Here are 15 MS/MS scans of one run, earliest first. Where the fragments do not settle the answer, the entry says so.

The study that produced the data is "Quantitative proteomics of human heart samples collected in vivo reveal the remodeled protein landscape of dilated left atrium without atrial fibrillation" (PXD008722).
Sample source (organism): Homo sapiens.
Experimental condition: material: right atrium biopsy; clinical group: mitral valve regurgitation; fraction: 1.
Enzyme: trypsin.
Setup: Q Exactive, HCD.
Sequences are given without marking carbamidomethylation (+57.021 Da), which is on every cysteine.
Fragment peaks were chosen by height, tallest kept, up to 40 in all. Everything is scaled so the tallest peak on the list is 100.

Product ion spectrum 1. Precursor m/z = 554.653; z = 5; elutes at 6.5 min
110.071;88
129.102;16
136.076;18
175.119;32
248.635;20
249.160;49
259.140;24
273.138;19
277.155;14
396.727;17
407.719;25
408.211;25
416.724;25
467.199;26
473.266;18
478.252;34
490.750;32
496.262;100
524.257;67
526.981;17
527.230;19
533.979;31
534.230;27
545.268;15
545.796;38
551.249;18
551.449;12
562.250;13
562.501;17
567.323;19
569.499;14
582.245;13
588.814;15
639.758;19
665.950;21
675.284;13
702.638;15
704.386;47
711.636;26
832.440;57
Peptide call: GHRGHGSEDTEDS[+27.9949]AEHRHHLPSHR (35%)
Fragment assignments:
  175.119 y1+
  496.262 y4+
  248.635 y4++
  588.814 y9++
  408.211 b4+
  545.268 b5+
  273.138 b5++
  467.199 b9++
  582.245 b11++
  639.758 b12++
  675.284 b18+++
  478.252 y4-H2O+
  551.249 parent-NH3^5
  110.071 Imm-H
  551.449 parent-NH3^5 isotope

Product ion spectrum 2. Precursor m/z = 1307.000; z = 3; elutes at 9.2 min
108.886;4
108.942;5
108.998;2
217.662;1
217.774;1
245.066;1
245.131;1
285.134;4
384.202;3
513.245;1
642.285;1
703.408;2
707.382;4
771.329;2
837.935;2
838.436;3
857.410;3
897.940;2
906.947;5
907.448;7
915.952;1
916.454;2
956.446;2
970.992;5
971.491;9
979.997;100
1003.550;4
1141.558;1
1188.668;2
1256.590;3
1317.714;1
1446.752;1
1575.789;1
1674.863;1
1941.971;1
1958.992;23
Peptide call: ASGAGGQHVNTTDSAVRIVHLPTGVVSECQQERSQLK selected as M+2 (55%)
Fragment assignments:
  1317.714 y23++
  642.285 b14++
  1958.992 b20+
  979.997 b20++
  1941.971 b20-NH3+
  970.992 b20-H2O++
  971.491 b20-NH3++

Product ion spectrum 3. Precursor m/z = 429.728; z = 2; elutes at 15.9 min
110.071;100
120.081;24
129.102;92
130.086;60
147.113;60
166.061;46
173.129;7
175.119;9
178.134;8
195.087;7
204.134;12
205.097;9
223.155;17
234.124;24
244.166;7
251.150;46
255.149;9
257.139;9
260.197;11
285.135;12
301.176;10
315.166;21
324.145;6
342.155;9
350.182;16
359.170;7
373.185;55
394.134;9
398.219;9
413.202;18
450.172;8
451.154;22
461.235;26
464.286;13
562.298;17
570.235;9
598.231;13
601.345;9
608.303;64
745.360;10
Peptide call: IHFGAT[+27.9949]GK (90%)
Bonds covered: 5 of 7
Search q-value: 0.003
Fragment assignments:
  147.113 y1+
  204.134 y2+
  461.235 y5+
  608.303 y6+
  745.360 y7+
  373.185 y7++
  251.150 b2+
  398.219 b3+
  129.102 y1-H2O+
  130.086 y1-NH3+
  315.166 y3-H2O+
  223.155 a2+
  205.097 int. FG
  257.139 int. HF-CO
  285.135 int. HF
  342.155 int. HFG
  110.071 Imm-H
  120.081 Imm-F

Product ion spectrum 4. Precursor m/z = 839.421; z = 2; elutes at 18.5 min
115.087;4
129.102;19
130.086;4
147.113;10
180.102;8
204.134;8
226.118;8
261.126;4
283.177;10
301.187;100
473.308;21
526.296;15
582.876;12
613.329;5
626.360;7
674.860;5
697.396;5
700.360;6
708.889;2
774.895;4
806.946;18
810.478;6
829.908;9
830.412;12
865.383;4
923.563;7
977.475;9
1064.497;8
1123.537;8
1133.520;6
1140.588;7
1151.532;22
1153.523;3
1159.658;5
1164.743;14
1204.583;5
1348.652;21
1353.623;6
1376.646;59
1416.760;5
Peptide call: ERAMSTTSISSPQPGK selected as M+1 (90%)
Bonds covered: 6 of 15
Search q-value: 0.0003
Fragment assignments:
  147.113 y1+
  204.134 y2+
  301.187 y3+
  526.296 y5+
  613.329 y6+
  700.360 y7+
  977.475 b9+
  1064.497 b10+
  1151.532 b11+
  1376.646 b13+
  129.102 y1-H2O+
  130.086 y1-NH3+
  283.177 y3-H2O+
  1133.520 b11-H2O+
  1123.537 a11+
  1348.652 a13+
  829.908 parent-H2O++
  226.118 int. PQ
  830.412 parent-H2O++ isotope

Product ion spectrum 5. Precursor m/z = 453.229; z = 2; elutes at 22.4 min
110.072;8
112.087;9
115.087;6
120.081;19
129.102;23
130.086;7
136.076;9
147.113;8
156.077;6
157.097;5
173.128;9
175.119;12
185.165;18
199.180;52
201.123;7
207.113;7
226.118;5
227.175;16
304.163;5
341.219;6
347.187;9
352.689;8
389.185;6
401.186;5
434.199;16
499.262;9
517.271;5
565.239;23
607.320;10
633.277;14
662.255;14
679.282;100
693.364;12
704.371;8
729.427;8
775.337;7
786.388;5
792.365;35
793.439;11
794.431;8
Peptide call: ILNMSS[+27.9949]GR (45%) or ILNMS[+27.9949]SGR (45%)
Fragment assignments (best match):
  175.119 y1+
  434.199 y4+
  565.239 y5+
  679.282 y6+
  792.365 y7+
  227.175 b2+
  341.219 b3+
  662.255 y6-NH3+
  775.337 y7-NH3+
  199.180 a2+
  112.087 Imm-R-NH3

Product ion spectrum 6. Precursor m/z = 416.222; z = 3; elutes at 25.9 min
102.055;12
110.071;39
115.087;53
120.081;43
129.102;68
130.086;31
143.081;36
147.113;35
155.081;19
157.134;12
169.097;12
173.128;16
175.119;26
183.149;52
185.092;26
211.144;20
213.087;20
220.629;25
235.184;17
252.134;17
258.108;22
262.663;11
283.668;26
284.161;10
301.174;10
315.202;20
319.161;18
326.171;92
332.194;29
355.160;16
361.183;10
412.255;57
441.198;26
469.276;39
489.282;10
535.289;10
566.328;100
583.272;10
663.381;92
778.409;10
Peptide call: AADPIDPPGPPAK selected as M+1 (99%)
Bonds covered: 10 of 12
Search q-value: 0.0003
Fragment assignments:
  147.113 y1+
  315.202 y3+
  412.255 y4+
  469.276 y5+
  566.328 y6+
  283.668 y6++
  663.381 y7+
  332.194 y7++
  778.409 y8+
  143.081 b2+
  258.108 b3+
  355.160 b4+
  583.272 b6+
  129.102 y1-H2O+
  130.086 y1-NH3+
  115.087 a2+
  155.081 int. PG
  169.097 int. PA
  183.149 int. PI-CO
  185.092 int. DP-CO
  211.144 int. PI
  213.087 int. DP
  252.134 int. PPG
  326.171 int. DPI
  441.198 int. DPID

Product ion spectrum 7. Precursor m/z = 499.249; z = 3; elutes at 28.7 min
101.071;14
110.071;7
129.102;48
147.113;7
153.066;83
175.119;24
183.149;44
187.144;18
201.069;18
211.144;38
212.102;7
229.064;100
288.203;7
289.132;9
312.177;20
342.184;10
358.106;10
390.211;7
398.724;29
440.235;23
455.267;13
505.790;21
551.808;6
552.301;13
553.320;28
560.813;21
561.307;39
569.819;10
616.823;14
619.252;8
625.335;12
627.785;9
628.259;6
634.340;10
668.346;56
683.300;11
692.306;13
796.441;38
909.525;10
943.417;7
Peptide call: N[-17.0265]MEQTIKDLQHR (75%)
Fragment assignments:
  175.119 y1+
  312.177 y2+
  440.235 y3+
  553.320 y4+
  668.346 y5+
  796.441 y6+
  398.724 y6++
  909.525 y7+
  455.267 y7++
  505.790 y8++
  569.819 y9++
  634.340 y10++
  229.064 b2+
  358.106 b3+
  943.417 b8+
  390.211 y6-NH3++
  560.813 y9-H2O++
  561.307 y9-NH3++
  625.335 y10-H2O++
  201.069 a2+
  101.071 Imm-Q
  110.071 Imm-H

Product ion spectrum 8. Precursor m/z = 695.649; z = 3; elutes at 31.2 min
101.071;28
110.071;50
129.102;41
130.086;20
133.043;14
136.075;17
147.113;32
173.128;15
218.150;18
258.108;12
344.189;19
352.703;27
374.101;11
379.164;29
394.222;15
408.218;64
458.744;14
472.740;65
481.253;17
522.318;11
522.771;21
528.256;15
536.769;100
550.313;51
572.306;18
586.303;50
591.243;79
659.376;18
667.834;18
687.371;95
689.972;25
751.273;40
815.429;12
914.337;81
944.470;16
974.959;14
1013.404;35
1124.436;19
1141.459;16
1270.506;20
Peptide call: no peptide assigned

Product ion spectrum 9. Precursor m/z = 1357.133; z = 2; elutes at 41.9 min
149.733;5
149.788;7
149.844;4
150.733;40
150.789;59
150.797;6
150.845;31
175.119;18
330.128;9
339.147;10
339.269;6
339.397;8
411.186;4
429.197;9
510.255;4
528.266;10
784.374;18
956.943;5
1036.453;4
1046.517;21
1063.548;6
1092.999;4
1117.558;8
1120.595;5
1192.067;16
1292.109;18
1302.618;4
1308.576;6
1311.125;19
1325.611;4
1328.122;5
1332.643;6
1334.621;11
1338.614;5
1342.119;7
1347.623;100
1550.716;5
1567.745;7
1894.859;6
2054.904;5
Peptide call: EAEVVLCGGTESMSQAPYCVRNVR selected as M+1 (90%)
Bonds covered: 8 of 23
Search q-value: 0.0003
Fragment assignments:
  175.119 y1+
  1063.548 y8+
  1567.745 y13+
  784.374 y13++
  1036.453 y18++
  1092.999 y19++
  1192.067 y21++
  1292.109 y23++
  330.128 b3+
  429.197 b4+
  528.266 b5+
  1046.517 y8-NH3+
  1117.558 y9-NH3+
  1332.643 y11-NH3+
  1550.716 y13-NH3+
  1894.859 y17-NH3+
  411.186 b4-H2O+
  510.255 b5-H2O+
  1347.623 parent-H2O++

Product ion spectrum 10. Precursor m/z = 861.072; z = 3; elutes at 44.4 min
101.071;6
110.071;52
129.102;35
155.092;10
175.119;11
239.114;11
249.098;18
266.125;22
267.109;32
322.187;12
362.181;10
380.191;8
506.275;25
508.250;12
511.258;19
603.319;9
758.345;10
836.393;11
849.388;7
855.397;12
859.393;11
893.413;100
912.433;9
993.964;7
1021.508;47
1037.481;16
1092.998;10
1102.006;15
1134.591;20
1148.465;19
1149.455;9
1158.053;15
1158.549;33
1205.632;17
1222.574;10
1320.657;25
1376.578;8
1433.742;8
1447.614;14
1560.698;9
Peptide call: HQ[+0.9840]IQSYTCEIDALKGTNDSLMR (50%) or HQIQ[+0.9840]SYTCEIDALKGTNDSLMR (45%)
Fragment assignments (best match):
  175.119 y1+
  506.275 y4+
  836.393 y7+
  893.413 y8+
  1021.508 y9+
  511.258 y9++
  1134.591 y10+
  1205.632 y11+
  603.319 y11++
  1320.657 y12+
  1433.742 y13+
  912.433 y16++
  993.964 y17++
  1037.481 y18++
  1158.053 y20++
  1222.574 y21++
  267.109 b2+
  380.191 b3+
  508.250 b4+
  758.345 b6+
  859.393 b7+
  1148.465 b9+
  1376.578 b11+
  1447.614 b12+
  1560.698 b13+
  1092.998 y19-NH3++
  249.098 b2-H2O+
  362.181 b3-H2O+
  239.114 a2+
  855.397 parent-NH3+++
  101.071 Imm-Q
  110.071 Imm-H
  1158.549 y20++ isotope

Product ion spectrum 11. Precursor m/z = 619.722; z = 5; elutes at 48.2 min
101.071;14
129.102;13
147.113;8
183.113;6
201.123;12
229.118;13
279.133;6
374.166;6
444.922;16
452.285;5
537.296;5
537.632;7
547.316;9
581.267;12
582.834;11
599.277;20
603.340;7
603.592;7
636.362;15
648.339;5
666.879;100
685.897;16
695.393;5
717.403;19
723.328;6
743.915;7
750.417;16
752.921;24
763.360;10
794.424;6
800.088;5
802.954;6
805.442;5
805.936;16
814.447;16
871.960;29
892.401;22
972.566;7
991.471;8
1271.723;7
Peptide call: SAQSPGAPPGPGLEDEVATPAAPRPGFPAVPR selected as M+1 (90%)
Bonds covered: 8 of 31
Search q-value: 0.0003
Fragment assignments:
  547.316 y10++
  582.834 y11++
  666.879 y13++
  444.922 y13+++
  717.403 y14++
  752.921 y15++
  800.088 y24+++
  374.166 b4+
  599.277 b7+
  743.915 y15-H2O++
  581.267 b7-H2O+
  201.123 int. EV-CO
  229.118 int. EV
  101.071 Imm-Q

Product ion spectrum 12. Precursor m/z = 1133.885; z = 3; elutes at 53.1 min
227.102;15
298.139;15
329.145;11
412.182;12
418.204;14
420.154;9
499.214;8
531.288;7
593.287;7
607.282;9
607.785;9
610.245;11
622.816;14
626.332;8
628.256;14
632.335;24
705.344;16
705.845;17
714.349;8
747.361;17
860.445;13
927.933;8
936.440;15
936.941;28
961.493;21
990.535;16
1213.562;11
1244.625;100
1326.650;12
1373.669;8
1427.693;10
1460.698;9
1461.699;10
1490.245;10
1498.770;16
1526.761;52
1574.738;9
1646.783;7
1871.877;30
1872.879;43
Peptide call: STCAPSPQREVLTVPEANSEPWTLDTLGGER selected as M+2 (99%)
Bonds covered: 15 of 30
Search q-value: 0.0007
Fragment assignments:
  418.204 y4+
  531.288 y5+
  632.335 y6+
  747.361 y7+
  860.445 y8+
  961.493 y9+
  1244.625 y11+
  622.816 y11++
  1373.669 y12+
  1460.698 y13+
  1574.738 y14+
  1871.877 y17+
  936.440 y17++
  420.154 b4+
  1213.562 b11+
  607.282 b11++
  1326.650 b12+
  1427.693 b13+
  714.349 b13++
  1526.761 b14+
  927.933 y17-NH3++
  1646.783 y30-H2O++
  705.344 b13-H2O++
  1498.770 a14+
  227.102 int. PE
  298.139 int. PEA
  412.182 int. PEAN
  499.214 int. PEANS
  628.256 int. PEANSE
  607.785 b11++ isotope
  705.845 b13-H2O++ isotope
  936.941 y17++ isotope
  1461.699 y13+ isotope
  1872.879 y17+ isotope

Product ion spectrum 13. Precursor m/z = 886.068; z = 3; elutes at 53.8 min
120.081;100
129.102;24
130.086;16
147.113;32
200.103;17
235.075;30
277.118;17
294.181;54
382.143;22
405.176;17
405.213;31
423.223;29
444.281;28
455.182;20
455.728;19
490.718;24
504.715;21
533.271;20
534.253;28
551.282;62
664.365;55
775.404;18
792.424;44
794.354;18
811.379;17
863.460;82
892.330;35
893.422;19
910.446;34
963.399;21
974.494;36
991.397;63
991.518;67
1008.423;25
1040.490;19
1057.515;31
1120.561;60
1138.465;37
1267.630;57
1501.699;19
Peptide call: QAQRGS[+79.9663]SNVFSM[+15.9949]FEQAQIQEFK (65%) or QAQRGSS[+79.9663]NVFSM[+15.9949]FEQAQIQEFK (30%)
Fragment assignments (best match):
  147.113 y1+
  294.181 y2+
  423.223 y3+
  551.282 y4+
  664.365 y5+
  792.424 y6+
  863.460 y7+
  991.518 y8+
  1120.561 y9+
  1267.630 y10+
  1501.699 y12+
  200.103 b2+
  455.182 b8++
  1008.423 b9+
  504.715 b9++
  129.102 y1-H2O+
  130.086 y1-NH3+
  405.213 y3-H2O+
  533.271 y4-H2O+
  534.253 y4-NH3+
  775.404 y6-NH3+
  974.494 y8-NH3+
  811.379 b8-H3PO4+
  892.330 b8-NH3+
  910.446 b9-H3PO4+
  991.397 b9-NH3+
  455.728 b9-H3PO4++
  1057.515 b10-H3PO4+
  1138.465 b10-NH3+
  235.075 int. SM[+15.9949]
  277.118 int. FE
  382.143 int. FSM[+15.9949]
  405.176 int. FEQ
  120.081 Imm-F

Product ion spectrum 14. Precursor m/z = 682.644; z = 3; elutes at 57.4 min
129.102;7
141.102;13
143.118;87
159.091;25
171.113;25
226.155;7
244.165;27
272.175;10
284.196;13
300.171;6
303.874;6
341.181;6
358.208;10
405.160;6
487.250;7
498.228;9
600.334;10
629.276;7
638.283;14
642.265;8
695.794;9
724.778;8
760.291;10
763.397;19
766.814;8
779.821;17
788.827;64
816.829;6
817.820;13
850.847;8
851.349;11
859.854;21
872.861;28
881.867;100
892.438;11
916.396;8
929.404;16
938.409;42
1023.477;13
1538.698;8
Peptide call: GIIWGEDTLMEYLENPK plus a calcium ion in place of two protons (+37.947 Da), site not determined (90%)
Fragment assignments:
  244.165 y2+
  358.208 y3+
  487.250 y4+
  600.334 y5+
  763.397 y6+
  892.438 y7+
  1023.477 y8+
  695.794 y11++
  788.827 y13++
  881.867 y14++
  938.409 y15++
  171.113 b2+
  284.196 b3+
  129.102 y1-H2O+
  226.155 y2-H2O+
  341.181 y3-NH3+
  779.821 y13-H2O++
  872.861 y14-H2O++
  929.404 y15-H2O++
  143.118 a2+
  272.175 int. IW-CO
  300.171 int. IW
  159.091 Imm-W

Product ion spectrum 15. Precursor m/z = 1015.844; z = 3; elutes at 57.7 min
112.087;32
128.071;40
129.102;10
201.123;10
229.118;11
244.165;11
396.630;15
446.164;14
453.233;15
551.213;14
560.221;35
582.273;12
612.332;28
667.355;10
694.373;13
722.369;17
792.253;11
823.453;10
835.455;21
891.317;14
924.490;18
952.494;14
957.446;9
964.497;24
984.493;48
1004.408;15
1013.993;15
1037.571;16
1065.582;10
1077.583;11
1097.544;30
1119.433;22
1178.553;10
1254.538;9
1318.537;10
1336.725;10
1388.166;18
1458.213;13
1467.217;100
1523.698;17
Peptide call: KIMDRMTVSTLVLGEGATEAEISM[+15.9949]TSTR selected as M+2 (45%)
Fragment assignments:
  1458.213 y27++
  952.494 b18++
  112.087 Imm-R-NH3